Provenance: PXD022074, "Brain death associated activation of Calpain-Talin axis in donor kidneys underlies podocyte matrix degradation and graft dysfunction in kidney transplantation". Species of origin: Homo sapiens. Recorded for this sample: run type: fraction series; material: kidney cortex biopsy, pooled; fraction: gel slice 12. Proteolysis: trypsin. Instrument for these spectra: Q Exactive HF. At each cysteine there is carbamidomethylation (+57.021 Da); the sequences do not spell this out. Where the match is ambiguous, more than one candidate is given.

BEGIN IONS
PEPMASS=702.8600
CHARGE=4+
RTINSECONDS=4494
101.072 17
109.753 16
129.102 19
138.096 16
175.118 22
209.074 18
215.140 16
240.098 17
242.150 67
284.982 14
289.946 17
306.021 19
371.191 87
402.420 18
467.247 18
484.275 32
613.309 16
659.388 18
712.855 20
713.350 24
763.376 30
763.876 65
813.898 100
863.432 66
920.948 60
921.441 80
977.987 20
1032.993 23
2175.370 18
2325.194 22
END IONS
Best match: IQEIIEQ[+0.9840]LDVTTSEYEKEKLNER
Conf.: 35%
Competing matches: none
Observed mass: 2807.411 Da
Peak labels:
175.118 y1+ +R
659.388 y5+
712.855 y11++
763.376 y12++ +T
813.898 y13++ +T
863.432 y14++ +V
920.948 y15++ +D
242.150 b2+ +IQ
371.191 b3+ +E
484.275 b4+ +I
467.247 b4-NH3+
101.072 immonium Q
713.350 y11++ isotope
921.441 y15++ isotope